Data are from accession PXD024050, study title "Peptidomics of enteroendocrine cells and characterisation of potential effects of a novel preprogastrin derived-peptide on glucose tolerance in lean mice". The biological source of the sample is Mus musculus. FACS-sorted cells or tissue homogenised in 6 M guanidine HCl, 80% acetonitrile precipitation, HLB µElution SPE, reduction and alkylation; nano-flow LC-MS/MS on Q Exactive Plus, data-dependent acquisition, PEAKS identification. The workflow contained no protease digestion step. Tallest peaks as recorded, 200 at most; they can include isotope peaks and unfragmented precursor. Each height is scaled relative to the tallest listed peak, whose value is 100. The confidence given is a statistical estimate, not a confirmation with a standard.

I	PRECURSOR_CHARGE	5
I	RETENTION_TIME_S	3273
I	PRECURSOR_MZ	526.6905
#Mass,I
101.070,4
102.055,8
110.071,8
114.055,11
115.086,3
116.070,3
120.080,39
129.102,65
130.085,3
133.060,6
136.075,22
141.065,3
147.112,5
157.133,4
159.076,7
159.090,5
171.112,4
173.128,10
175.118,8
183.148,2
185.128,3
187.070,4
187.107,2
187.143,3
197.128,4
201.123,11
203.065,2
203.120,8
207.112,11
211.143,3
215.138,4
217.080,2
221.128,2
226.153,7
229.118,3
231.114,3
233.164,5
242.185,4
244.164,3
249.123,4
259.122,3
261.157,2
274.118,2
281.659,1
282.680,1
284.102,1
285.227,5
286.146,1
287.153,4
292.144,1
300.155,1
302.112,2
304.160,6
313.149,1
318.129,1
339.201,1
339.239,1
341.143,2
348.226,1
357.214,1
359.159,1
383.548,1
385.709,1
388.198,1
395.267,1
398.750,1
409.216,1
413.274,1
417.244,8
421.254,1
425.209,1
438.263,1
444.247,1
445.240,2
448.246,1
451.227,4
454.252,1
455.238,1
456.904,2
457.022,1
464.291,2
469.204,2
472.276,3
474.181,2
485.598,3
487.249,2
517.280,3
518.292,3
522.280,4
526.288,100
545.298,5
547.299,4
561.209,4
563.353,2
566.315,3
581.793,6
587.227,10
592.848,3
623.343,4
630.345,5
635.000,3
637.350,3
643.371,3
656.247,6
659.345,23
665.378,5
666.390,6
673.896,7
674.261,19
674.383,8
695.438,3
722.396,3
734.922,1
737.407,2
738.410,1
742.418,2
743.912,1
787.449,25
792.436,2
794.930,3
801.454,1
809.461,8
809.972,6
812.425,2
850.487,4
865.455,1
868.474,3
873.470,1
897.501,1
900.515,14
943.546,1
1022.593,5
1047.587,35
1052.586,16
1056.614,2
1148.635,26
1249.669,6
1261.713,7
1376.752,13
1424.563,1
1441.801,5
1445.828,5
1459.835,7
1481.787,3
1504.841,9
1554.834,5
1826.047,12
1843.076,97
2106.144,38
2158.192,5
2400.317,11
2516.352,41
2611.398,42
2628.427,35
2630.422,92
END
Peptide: (+42.01)-ADDKDSLPKLKDLTFLKNQLER, 0.98
Calculated monoisotopic mass: 2628.4123 Da | Mass error: +1.5 ppm | Intensity explained: 43% | Protein: Predicted gene, 58354 (Gm58354, A0AAQ4VMW9) | Protein positions: 2-23
Fragment ions: 175.118 = y1+ | 304.160 = y2+ | 417.244 = y3+ | 545.298 = y4+ | 659.345 = y5+ | 787.449 = y6+ | 900.515 = y7+ | 1047.587 = y8+ | 1148.635 = y9+ | 383.548 = y9+++ | 1261.713 = y10+ | 1376.752 = y11+ | 1504.841 = y12+ | 809.461 = y13++ | 1843.076 = y15+ | 2158.192 = y18+ | 2516.352 = y21+ | 114.055 = b1+ | 587.227 = b5+ | 674.261 = b6+ | 456.904 = b12+++ | 1481.787 = b13+ | 865.455 = b15++ | 286.146 = y2-H2O+ | 385.709 = y6-NH3++ | 566.315 = y9-NH3++ | 743.912 = y12-H2O++ | 1826.047 = y15-NH3+ | 1249.669 = y21-H2O++ | 656.247 = b6-H2O+ | 173.128 = int(SL-CO) | 183.148 = int(LP-CO) | 187.143 = int(LT-CO) | 197.128 = int(LT-H2O) | 201.123 = int(SL) | 203.065 = int(DS) | 211.143 = int(LP) | 215.138 = int(LT) | 221.128 = int(TF-CO) | 226.153 = int(PK) | 229.118 = int(DL) | 233.164 = int(FL-CO) | 242.185 = int(KL) | 249.123 = int(TF) | 261.157 = int(FL) | 339.239 = int(LPK) | 357.214 = int(LKD) | 474.181 = int(DDKD) | 695.438 = int(PKLKDL) | 101.070 = Imm-Q | 102.055 = Imm-E | 120.080 = Imm-F